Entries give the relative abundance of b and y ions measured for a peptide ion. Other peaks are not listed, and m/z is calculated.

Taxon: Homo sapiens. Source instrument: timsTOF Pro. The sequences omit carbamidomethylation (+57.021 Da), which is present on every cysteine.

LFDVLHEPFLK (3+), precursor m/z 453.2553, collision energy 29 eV
260.20 : 60 (y2), 376.19 : 72 (b3), 407.27 : 60 (y3), 504.32 : 100 (y4), 622.84 : 85 (y10++), 633.36 : 56 (y5), 770.42 : 36 (y6), 854.44 : 15 (b7), 883.50 : 37 (y7)

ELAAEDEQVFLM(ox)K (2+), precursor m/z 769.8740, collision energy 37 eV
243.13 : 38 (b2), 294.15 : 86 (y2), 314.17 : 69 (b3), 385.21 : 44 (b4), 407.23 : 75 (y3), 514.25 : 42 (b5), 554.30 : 100 (y4), 629.28 : 30 (b6), 653.37 : 48 (y5), 758.32 : 20 (b7),
781.43 : 30 (y6), 886.38 : 17 (b8), 910.47 : 34 (y7), 985.45 : 7 (b9), 1025.50 : 90 (y8), 1132.52 : 7 (b10), 1154.54 : 36 (y9), 1225.58 : 53 (y10), 1245.60 : 21 (b11), 1296.61 : 33 (y11),
1409.70 : 25 (y12)

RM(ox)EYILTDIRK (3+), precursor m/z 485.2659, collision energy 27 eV
304.14 : 32 (b2), 416.30 : 46 (y3), 433.19 : 85 (b3), 531.32 : 44 (y4), 596.25 : 39 (b4), 632.37 : 50 (y5), 709.33 : 49 (b5), 745.46 : 100 (y6), 858.54 : 34 (y7)

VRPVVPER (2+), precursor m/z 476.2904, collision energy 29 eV
256.18 : 41 (b2), 304.16 : 35 (y2), 401.21 : 95 (y3), 500.28 : 32 (y4), 551.37 : 76 (b5), 696.40 : 100 (y6), 777.46 : 57 (b7)

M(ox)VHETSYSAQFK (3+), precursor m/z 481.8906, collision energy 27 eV
294.18 : 19 (y2), 422.24 : 30 (y3), 493.28 : 56 (y4), 513.21 : 100 (b4), 580.31 : 61 (y5), 614.26 : 41 (b5), 701.29 : 40 (b6), 743.37 : 62 (y6)

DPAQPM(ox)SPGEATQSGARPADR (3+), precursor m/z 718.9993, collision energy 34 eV
284.12 : 23 (b3), 412.18 : 100 (b4), 458.24 : 14 (y4), 509.24 : 5 (b5), 565.29 : 21 (y11++), 658.32 : 31 (y13++), 706.85 : 26 (y14++), 743.30 : 10 (b7), 750.36 : 28 (y15++), 823.88 : 16 (y16++),
872.41 : 55 (y17++), 971.96 : 16 (y19++)

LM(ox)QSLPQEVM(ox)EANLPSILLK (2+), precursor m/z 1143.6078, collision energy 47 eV
373.28 : 42 (y3), 389.19 : 42 (b3), 476.22 : 100 (b4), 573.40 : 38 (y5), 589.30 : 85 (b5), 670.45 : 81 (y6), 686.35 : 24 (b6), 783.53 : 42 (y7), 814.41 : 40 (b7), 897.58 : 23 (y8),
943.46 : 19 (b8), 968.61 : 38 (y9), 1042.52 : 48 (b9), 1097.66 : 59 (y10), 1189.56 : 65 (b10), 1244.69 : 10 (y11), 1318.60 : 33 (b11), 1343.76 : 22 (y12), 1389.64 : 56 (b12), 1616.77 : 21 (b14),
1697.91 : 19 (y15)

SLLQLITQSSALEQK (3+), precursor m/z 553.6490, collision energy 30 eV
314.21 : 59 (b3), 442.27 : 48 (b4), 517.30 : 59 (y4), 555.35 : 30 (b5), 675.37 : 100 (y6), 762.40 : 94 (y7), 991.51 : 64 (y9)

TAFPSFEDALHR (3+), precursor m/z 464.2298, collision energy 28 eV
312.18 : 48 (y2), 370.69 : 93 (y6++), 425.26 : 84 (y3), 444.22 : 88 (y7++), 496.30 : 61 (y4), 536.26 : 61 (y9++), 609.80 : 100 (y10++), 611.33 : 89 (y5), 740.37 : 96 (y6), 887.44 : 63 (y7),
966.42 : 28 (b9), 974.47 : 92 (y8), 1071.52 : 77 (y9)

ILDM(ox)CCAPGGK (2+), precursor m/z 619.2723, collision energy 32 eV
227.18 : 63 (b2), 261.16 : 82 (y3), 342.20 : 46 (b3), 358.21 : 73 (y4), 429.25 : 71 (y5), 489.24 : 70 (b4), 589.28 : 50 (y6), 749.31 : 67 (y7), 896.34 : 65 (y8), 977.39 : 42 (b8),
1011.37 : 100 (y9), 1124.45 : 53 (y10)

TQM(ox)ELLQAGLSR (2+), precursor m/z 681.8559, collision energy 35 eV
230.11 : 38 (b2), 262.15 : 76 (y2), 375.24 : 19 (y3), 377.15 : 46 (b3), 432.26 : 25 (y4), 503.29 : 46 (y5), 506.19 : 37 (b4), 619.28 : 48 (b5), 631.35 : 100 (y6), 732.36 : 65 (b6),
744.44 : 86 (y7), 857.52 : 34 (y8), 986.56 : 58 (y9), 1133.60 : 66 (y10), 1261.66 : 9 (y11)

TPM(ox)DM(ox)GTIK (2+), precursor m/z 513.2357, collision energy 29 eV
260.20 : 59 (y2), 418.27 : 43 (y4), 461.17 : 49 (b4), 565.30 : 100 (y5), 665.23 : 68 (b6), 680.33 : 71 (y6), 766.27 : 37 (b7), 827.36 : 74 (y7), 924.42 : 40 (y8)

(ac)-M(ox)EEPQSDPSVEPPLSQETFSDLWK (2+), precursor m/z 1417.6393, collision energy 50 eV
446.28 : 52 (y3), 448.14 : 100 (b3), 545.19 : 83 (b4), 561.30 : 91 (y4), 648.34 : 43 (y5), 673.25 : 35 (b5), 760.28 : 64 (b6), 795.40 : 38 (y6), 875.31 : 45 (b7), 896.45 : 48 (y7),
972.36 : 16 (b8), 1025.49 : 14 (y8), 1059.39 : 77 (b9), 1153.55 : 43 (y9), 1158.46 : 70 (b10), 1240.58 : 33 (y10), 1287.50 : 51 (b11), 1547.77 : 41 (y13), 1676.82 : 16 (y14)